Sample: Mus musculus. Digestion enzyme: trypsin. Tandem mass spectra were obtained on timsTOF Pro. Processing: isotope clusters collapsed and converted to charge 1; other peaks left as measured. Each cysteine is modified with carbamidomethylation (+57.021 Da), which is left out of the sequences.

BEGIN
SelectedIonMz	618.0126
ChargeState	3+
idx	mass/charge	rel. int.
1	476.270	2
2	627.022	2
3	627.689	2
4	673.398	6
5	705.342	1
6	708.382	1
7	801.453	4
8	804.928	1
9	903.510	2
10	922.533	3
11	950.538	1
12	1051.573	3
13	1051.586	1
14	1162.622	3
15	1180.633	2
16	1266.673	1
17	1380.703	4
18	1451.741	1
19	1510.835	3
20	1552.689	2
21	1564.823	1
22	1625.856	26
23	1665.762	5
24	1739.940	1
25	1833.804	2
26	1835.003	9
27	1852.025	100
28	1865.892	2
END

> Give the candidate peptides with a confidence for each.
{"LIDGSHK(hib)ITQSNAILR": "strong, 90%"}

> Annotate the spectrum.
{"1852.025": "parent", "1625.856": "y14", "673.398": "y6", "801.453": "y7", "1380.703": "b12", "922.533": "a8", "1510.835": "y13", "1051.573": "b9", "804.928": "y14-NH3^2", "1451.741": "b13", "1266.673": "b11", "950.538": "b8", "1564.823": "b14"}

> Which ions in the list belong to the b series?
b8, b9, b11, b12, b13 and b14.

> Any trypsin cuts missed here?
None were missed.